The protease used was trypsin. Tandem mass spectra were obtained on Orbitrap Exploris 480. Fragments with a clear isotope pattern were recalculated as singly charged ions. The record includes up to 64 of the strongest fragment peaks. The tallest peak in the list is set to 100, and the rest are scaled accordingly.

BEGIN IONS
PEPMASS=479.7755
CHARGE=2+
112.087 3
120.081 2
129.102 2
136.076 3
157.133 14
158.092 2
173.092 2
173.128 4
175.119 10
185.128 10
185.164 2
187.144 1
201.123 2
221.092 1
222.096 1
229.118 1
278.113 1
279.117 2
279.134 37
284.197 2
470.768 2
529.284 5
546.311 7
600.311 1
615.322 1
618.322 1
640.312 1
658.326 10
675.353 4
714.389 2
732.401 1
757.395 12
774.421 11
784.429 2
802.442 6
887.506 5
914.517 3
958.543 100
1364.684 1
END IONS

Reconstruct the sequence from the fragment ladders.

The precursor ion (m/z 479.7755, charge 2+) has a neutral mass of 957.536 Da.

With water plus a proton (19.018) as the starting point, the y ladder from the C-terminus reads:
y1 175.119: +156.101 = R
y ion 546.311: +371.192 = an unresolved gap
y ion 675.353: +129.042 = E
y ion 774.421: +99.068 = V
y ion 887.506: +113.085 = L/I
Whole peptide (MH+) minus the last y ion: 71.04 = A

The b series is read from the N-terminus and starts from a proton (1.007):
b2 185.128: +184.121 = perhaps A + L/I (order unknown)
b3 284.197: +99.069 = V
b ion 784.429: +500.232 = an unresolved gap
From the last b ion to the whole peptide (MH+, less water): 156.10 = R

These steps get as far as ALVE<371.192>R, leaving the gaps open. Any L could be I.

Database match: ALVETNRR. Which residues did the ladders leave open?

The gap of 371.192 is TNR, calculated 371.192.
The peptide's calculated mass is 957.536 Da.

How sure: confident, 99%
Peak assignments:
imm. R-17 112.087
a_2 157.133
y_1-17 158.092
y_1 175.119
b_2 185.128
b_3 284.197
p-18(2+) 470.768
y_4-17 529.284
y_4 546.311
y_5-17 658.326
y_5 675.353
y_6-17 757.395
y_6 774.421
b_7 784.429
y_7 887.506
p 958.543